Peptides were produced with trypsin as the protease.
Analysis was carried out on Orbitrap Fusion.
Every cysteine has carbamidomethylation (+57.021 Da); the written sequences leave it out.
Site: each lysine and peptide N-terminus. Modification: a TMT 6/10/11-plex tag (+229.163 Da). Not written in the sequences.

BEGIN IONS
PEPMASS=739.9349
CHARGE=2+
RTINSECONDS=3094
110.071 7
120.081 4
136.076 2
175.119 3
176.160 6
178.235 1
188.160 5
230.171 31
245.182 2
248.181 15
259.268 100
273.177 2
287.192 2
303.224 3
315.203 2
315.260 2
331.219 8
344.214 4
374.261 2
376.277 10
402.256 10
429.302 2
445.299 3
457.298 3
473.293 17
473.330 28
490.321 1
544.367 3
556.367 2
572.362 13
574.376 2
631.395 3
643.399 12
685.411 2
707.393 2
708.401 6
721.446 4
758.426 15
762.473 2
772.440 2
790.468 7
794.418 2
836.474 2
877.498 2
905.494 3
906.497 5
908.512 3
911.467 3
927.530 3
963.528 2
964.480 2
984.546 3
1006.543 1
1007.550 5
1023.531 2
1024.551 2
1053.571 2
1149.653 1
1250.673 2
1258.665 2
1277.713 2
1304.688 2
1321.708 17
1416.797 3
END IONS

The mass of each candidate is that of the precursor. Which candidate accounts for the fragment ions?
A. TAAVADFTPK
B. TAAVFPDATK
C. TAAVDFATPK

A, sequence TAAVADFTPK.

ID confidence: 99%
Peak annotations:
- imm. F, 120.081
- tag ion, 230.171
- a1, 303.224
- b1, 331.219
- a2, 374.261
- y1, 376.277
- b2, 402.256
- a3, 445.299
- b3, 473.293
- y2, 473.330
- a4, 544.367
- y3-H2O, 556.367
- b4, 572.362
- y3, 574.376
- b5, 643.399
- y4, 721.446
- b6, 758.426
- y5, 836.474
- a7, 877.498
- b7, 905.494
- b8, 1006.543
Probable second peptide in the scan: LTQAFHGSAITDEENK/3 at m/z 740.40, with y2 490.321, b5 790.468, b6 927.530, y6 964.480, b7 984.546